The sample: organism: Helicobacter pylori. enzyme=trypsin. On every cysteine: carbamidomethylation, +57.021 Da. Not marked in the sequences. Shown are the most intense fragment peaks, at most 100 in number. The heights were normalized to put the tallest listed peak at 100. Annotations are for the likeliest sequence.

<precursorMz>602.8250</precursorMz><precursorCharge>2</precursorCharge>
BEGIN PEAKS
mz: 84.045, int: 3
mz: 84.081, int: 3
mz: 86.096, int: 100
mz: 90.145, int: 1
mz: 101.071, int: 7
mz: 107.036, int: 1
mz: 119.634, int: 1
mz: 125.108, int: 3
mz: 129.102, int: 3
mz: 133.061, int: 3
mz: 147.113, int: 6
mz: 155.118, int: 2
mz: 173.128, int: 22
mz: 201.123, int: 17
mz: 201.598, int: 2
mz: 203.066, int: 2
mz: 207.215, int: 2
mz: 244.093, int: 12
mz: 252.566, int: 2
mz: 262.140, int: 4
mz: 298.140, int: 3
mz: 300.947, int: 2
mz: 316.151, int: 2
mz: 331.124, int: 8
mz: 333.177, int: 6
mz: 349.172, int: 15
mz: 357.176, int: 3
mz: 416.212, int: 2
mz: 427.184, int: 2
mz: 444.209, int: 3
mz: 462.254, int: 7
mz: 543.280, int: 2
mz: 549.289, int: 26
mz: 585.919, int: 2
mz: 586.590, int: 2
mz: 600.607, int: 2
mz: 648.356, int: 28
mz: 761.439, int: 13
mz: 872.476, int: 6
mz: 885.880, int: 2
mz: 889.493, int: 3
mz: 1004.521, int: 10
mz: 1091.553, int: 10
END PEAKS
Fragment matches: immonium Q-NH3 84.045, immonium K-NH3 84.081, immonium L/I 86.096, immonium Q 101.071, y1-H2O 129.102, y1 147.113, a2 173.128, b2 201.123, int. SD 203.066, int. DQ 244.093, y2 262.140, b3-H2O 298.140, b3 316.151, int. SDQ 331.124, y3 349.172, int. DQL 357.176, a4 416.212, b4-NH3 427.184, b4 444.209, y4 462.254, y5 549.289, y6 648.356, y7 761.439, y8-NH3 872.476, y8 889.493, y9 1004.521, y10 1091.553
Call: LSDQLVSLSDK
Confidence: 99%
Explained intensity: 90%
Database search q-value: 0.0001
Measured neutral mass: 1203.635 Da
Residues the ladder does not order: none